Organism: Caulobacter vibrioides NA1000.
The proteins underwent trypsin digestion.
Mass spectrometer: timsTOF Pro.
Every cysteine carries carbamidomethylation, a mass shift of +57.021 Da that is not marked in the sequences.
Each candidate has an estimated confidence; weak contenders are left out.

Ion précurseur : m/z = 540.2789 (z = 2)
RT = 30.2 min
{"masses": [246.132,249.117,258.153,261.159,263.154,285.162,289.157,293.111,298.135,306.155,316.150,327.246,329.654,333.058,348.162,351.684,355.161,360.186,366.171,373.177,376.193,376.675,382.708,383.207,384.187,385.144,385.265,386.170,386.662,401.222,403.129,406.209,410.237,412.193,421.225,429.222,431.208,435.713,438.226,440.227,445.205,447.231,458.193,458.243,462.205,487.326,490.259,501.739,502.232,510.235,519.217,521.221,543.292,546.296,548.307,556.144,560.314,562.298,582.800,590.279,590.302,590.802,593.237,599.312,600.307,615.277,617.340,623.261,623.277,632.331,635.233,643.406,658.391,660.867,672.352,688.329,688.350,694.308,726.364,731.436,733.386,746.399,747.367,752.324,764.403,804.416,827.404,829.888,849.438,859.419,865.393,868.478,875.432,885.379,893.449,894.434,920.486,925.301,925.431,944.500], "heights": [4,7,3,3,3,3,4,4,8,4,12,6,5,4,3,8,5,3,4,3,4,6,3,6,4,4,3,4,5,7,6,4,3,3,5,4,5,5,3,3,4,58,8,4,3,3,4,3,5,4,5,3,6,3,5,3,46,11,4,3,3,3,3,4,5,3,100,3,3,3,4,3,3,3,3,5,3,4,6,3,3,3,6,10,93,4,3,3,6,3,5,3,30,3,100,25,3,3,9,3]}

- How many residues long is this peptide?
  Peptide length = 10 residues.

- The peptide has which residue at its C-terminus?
  R = arginine.

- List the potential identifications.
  {"SVEFGLNASR": "very strong, 99%"}

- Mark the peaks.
  b3-H2O (298.135); b3 (316.150); y7++ (382.708); y4-H2O (429.222); y8-H2O++ (438.226); b4-H2O (445.205); y4 (447.231); b5-H2O (502.232); y5-NH3 (543.292); y5 (560.314); y6-NH3 (600.307); y6 (617.340); y7-H2O (746.399); b7 (747.367); y7 (764.403); y8-H2O (875.432); y8 (893.449)

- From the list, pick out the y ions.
  y4, y5, y6, y7 and y8.